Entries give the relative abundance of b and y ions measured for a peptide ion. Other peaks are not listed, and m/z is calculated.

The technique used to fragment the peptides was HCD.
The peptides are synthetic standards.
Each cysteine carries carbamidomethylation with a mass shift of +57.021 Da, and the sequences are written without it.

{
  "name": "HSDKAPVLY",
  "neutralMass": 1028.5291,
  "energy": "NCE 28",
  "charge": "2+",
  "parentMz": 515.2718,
  "mz_values": [182.081, 225.098, 270.132, 295.165, 318.659, 340.125, 368.193, 394.234, 424.735, 468.220, 491.286, 539.257, 562.324, 636.310, 690.419, 735.378, 805.445, 848.462, 892.477],
  "intensity_values": [144, 90, 3, 310, 71, 29, 440, 7, 999, 53, 105, 147, 18, 21, 10, 283, 47, 79, 118],
  "ann": ["y1", "b2", "b5^2", "y2", "b6^2", "b3", "b7^2", "y3", "b8^2", "b4", "y4", "b5", "y5", "b6", "y6", "b7", "y7", "b8", "y8"]
}

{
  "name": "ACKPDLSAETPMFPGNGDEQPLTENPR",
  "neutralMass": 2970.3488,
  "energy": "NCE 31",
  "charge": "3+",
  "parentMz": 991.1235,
  "mz_values": [175.119, 232.075, 272.172, 343.171, 386.215, 413.725, 515.257, 537.250, 572.250, 585.777, 616.305, 651.297, 685.321, 685.334, 724.831, 729.389, 762.358, 772.366, 773.357, 826.442, 835.892, 843.403, 901.412, 949.939, 954.500, 972.445, 1000.463, 1073.493, 1083.543, 1198.570, 1200.560, 1255.591, 1301.586, 1369.634, 1426.656, 1448.655, 1450.663, 1523.708, 1670.777],
  "intensity_values": [38, 63, 178, 10, 177, 89, 90, 16, 14, 63, 262, 49, 71, 71, 19, 67, 922, 38, 39, 999, 182, 69, 13, 86, 179, 110, 33, 301, 186, 77, 15, 155, 118, 50, 118, 220, 57, 505, 36],
  "ann": ["y1", "b2", "y2", "b6^2", "y3", "y7^2", "y4", "b10^2", "b5", "b11^2", "y5", "b12^2", "y12^2", "b6", "b13^2", "y6", "y14^2", "b7", "b14^2", "y7", "y15^2", "b8", "y16^2", "y17^2", "y8", "b9", "y18^2", "b10", "y9", "y10", "y22^2", "y11", "b12", "y12", "y13", "b13", "y26^2", "y14", "y15"]
}

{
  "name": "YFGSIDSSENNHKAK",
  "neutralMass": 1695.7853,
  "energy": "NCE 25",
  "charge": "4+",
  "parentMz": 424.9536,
  "mz_values": [147.113, 218.150, 311.139, 338.837, 346.245, 356.198, 368.160, 377.179, 420.720, 455.193, 464.236, 507.752, 565.265, 568.277, 597.347, 683.304, 711.390, 840.432],
  "intensity_values": [129, 93, 259, 68, 64, 22, 115, 17, 252, 232, 562, 999, 735, 53, 20, 69, 64, 45],
  "ann": ["y1", "y2", "b2", "y9^3", "y3", "y6^2", "b3", "y10^3", "y7^2", "b4", "y8^2", "y9^2", "y10^2", "b5", "y5", "b6", "y6", "y7"]
}

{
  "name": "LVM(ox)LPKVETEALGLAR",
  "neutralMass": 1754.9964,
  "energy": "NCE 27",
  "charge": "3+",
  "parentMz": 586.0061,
  "mz_values": [175.119, 213.160, 246.156, 265.176, 300.695, 359.240, 360.195, 365.216, 415.740, 416.262, 463.773, 473.279, 514.296, 529.346, 578.818, 593.843, 600.383, 614.336, 642.370, 670.878, 698.427, 698.912, 729.425, 772.429, 797.495, 821.963, 830.473, 926.538, 959.516, 1027.586, 1058.584, 1156.628, 1186.679, 1227.665, 1283.732, 1396.816],
  "intensity_values": [29, 252, 43, 54, 18, 56, 218, 7, 24, 682, 26, 68, 42, 307, 136, 33, 282, 152, 416, 19, 22, 219, 86, 999, 20, 76, 75, 41, 43, 34, 33, 37, 6, 89, 21, 3],
  "ann": ["y1", "b2", "y2", "y5^2", "y6^2", "y3", "b3", "y7^2", "y8^2", "y4", "b8^2", "b4", "b9^2", "y5", "b10^2", "y11^2", "y6", "b11^2", "y12^2", "b12^2", "b6", "y13^2", "y7", "y14^2", "b7", "y15^2", "y8", "b8", "y9", "b9", "y10", "b10", "y11", "b11", "y12", "y13"]
}

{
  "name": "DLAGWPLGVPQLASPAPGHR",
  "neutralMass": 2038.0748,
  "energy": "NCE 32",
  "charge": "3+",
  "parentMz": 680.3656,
  "mz_values": [175.119, 229.118, 233.630, 300.155, 317.675, 357.177, 361.191, 466.252, 537.289, 543.256, 565.807, 634.342, 643.852, 721.374, 748.920, 792.411, 841.960, 905.495, 909.483, 1033.554, 1130.607, 1134.594, 1286.696],
  "intensity_values": [47, 278, 20, 109, 50, 205, 34, 169, 32, 103, 312, 326, 32, 247, 354, 216, 40, 120, 48, 30, 999, 31, 57],
  "ann": ["y1", "b2", "y4^2", "b3", "y6^2", "b4", "y7^2", "y4", "y5", "b5", "y11^2", "y6", "y13^2", "y7", "y15^2", "y8", "y16^2", "y9", "b9", "y10", "y11", "b11", "y13"]
}

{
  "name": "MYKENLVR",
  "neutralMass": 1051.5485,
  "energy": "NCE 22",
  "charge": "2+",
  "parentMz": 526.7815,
  "mz_values": [175.119, 295.111, 379.730, 423.206, 461.261, 501.314, 630.357, 758.452, 878.444, 921.515],
  "intensity_values": [379, 398, 997, 148, 628, 189, 794, 999, 148, 209],
  "ann": ["y1", "b2", "y6^2", "b3", "y7^2", "y4", "y5", "y6", "b7", "y7"]
}

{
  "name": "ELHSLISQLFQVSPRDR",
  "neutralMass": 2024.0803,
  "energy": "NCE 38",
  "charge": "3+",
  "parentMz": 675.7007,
  "mz_values": [175.119, 243.134, 365.204, 380.193, 429.233, 467.225, 502.767, 511.287, 543.300, 559.309, 580.309, 623.339, 630.332, 666.855, 693.393, 723.397, 729.400, 779.939, 780.425, 823.455, 857.459, 868.478, 891.984, 1004.527, 1117.611],
  "intensity_values": [732, 49, 33, 358, 85, 119, 100, 42, 97, 94, 69, 54, 80, 444, 40, 381, 85, 381, 369, 999, 75, 36, 80, 115, 39],
  "ann": ["y1", "b2", "y6^2", "b3", "y7^2", "b4", "y8^2", "b9^2", "y4", "y9^2", "b5", "y10^2", "y5", "y11^2", "b6", "y12^2", "y6", "y13^2", "b7", "y14^2", "y7", "b15^2", "y15^2", "y8", "y9"]
}

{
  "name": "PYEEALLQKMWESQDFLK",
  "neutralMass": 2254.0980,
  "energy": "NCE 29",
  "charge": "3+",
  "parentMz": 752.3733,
  "mz_values": [147.113, 260.197, 261.123, 390.166, 407.265, 519.209, 522.292, 590.246, 650.351, 656.324, 695.347, 703.330, 720.353, 737.383, 759.869, 776.895, 816.414, 833.437, 866.425, 867.414, 868.956, 933.477, 944.472, 997.998, 1052.505, 1072.567, 1079.530, 1183.545, 1311.640, 1439.699],
  "intensity_values": [335, 235, 724, 445, 219, 326, 81, 414, 82, 223, 75, 580, 230, 541, 82, 238, 260, 381, 511, 278, 317, 416, 271, 875, 999, 78, 738, 688, 320, 119],
  "ann": ["y1", "y2", "b2", "b3", "y3", "b4", "y4", "b5", "y5", "y10^2", "b11^2", "b6", "y11^2", "y6", "b12^2", "y12^2", "b7", "y13^2", "y7", "b14^2", "y14^2", "y15^2", "b8", "y16^2", "y8", "b9", "y17^2", "y9", "y10", "y11"]
}

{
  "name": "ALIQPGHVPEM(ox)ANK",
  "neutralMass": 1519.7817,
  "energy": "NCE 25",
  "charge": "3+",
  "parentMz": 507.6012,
  "mz_values": [147.113, 185.128, 261.156, 298.213, 332.193, 353.165, 359.206, 402.700, 408.740, 426.271, 471.229, 479.228, 499.740, 548.266, 612.296, 668.838, 705.324, 717.404, 725.380, 804.392, 816.473, 941.451, 998.472, 1095.525],
  "intensity_values": [9, 220, 5, 68, 3, 38, 8, 9, 3, 22, 40, 12, 27, 999, 145, 566, 191, 13, 29, 34, 5, 4, 8, 89],
  "ann": ["y1", "b2", "y2", "b3", "y3", "y6^2", "b7^2", "y7^2", "b8^2", "b4", "y8^2", "y4", "y9^2", "y10^2", "y11^2", "y12^2", "y6", "b7", "y13^2", "y7", "b8", "y8", "y9", "y10"]
}

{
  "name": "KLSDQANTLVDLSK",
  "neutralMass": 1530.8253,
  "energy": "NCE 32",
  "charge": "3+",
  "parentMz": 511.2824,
  "mz_values": [147.113, 234.145, 242.186, 281.166, 286.656, 322.174, 329.218, 337.708, 347.229, 379.196, 429.719, 444.245, 445.253, 462.256, 535.796, 561.324, 572.304, 593.309, 643.341, 674.408, 757.384, 775.456, 858.432, 889.499, 960.536, 971.516, 1185.611],
  "intensity_values": [113, 319, 73, 22, 62, 31, 60, 25, 292, 14, 149, 207, 44, 516, 9, 999, 252, 10, 225, 335, 164, 184, 121, 76, 12, 21, 10],
  "ann": ["y1", "y2", "b2", "y5^2", "b5^2", "b6^2", "b3", "y6^2", "y3", "b7^2", "b8^2", "b4", "y8^2", "y4", "b10^2", "y5", "b5", "b11^2", "b6", "y6", "b7", "y7", "b8", "y8", "y9", "b9", "b11"]
}

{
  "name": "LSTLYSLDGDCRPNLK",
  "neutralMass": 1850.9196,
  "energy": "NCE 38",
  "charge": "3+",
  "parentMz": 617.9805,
  "mz_values": [147.113, 201.123, 260.197, 302.171, 394.216, 471.293, 480.240, 537.753, 594.296, 637.812, 719.343, 787.424, 902.451, 959.473, 1074.500, 1187.584, 1274.616, 1437.679],
  "intensity_values": [999, 830, 340, 257, 346, 241, 426, 176, 450, 731, 614, 948, 168, 845, 814, 406, 563, 238],
  "ann": ["y1", "b2", "y2", "b3", "y6^2", "y4", "y8^2", "y9^2", "y10^2", "y11^2", "y12^2", "y6", "y7", "y8", "y9", "y10", "y11", "y12"]
}